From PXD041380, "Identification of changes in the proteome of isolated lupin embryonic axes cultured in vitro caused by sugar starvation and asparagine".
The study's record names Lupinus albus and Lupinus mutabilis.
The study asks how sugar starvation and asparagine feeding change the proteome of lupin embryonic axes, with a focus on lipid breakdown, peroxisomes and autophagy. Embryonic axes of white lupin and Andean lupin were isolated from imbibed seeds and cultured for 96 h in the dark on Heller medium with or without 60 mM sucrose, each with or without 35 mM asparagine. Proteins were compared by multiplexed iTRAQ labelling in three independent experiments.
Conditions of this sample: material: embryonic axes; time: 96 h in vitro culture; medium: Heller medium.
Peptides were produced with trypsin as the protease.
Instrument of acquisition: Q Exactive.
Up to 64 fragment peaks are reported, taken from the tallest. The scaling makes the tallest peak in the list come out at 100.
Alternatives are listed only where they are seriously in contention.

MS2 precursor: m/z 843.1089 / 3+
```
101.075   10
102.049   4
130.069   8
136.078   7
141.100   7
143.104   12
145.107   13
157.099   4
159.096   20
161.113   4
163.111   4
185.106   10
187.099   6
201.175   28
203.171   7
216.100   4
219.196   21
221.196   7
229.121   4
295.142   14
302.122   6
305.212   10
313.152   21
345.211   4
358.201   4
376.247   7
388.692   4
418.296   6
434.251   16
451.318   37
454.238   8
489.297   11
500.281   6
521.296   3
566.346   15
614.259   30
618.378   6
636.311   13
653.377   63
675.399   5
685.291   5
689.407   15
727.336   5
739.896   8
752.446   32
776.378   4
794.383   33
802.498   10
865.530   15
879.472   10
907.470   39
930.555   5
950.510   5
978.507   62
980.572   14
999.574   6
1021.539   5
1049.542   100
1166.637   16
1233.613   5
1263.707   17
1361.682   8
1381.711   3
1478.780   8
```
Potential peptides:
* [+304.2054]-ESDTGLAAPSQWDLVSDK[+304.2054] (99%)
Chemical formula: C96[13C]14H175N27[15N]2O38
Share of listed intensity explained: 63%
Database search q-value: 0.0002
Residues the ladder does not order: S2-D3, T4-G5, P9-Q11, W12-D13
Peak annotations:
m/z 1049.542: b8
m/z 653.377: y3
m/z 978.507: b7
m/z 907.470: b6
m/z 451.318: y1
m/z 794.383: b5
m/z 752.446: y4
m/z 614.259: PSQWD internal
m/z 313.152: PSQ internal
m/z 1166.637: y7
m/z 434.251: b1
m/z 566.346: y2
m/z 865.530: y5
m/z 295.142: PSQ-H2O internal
m/z 636.311: b3
m/z 879.472: a6
m/z 305.212: intact tag
m/z 1478.780: y10
m/z 1361.682: b11
m/z 739.896: y10++
m/z 727.336: PSQWDL internal
m/z 950.510: a7
m/z 216.100: SQ internal
m/z 776.378: b5-H2O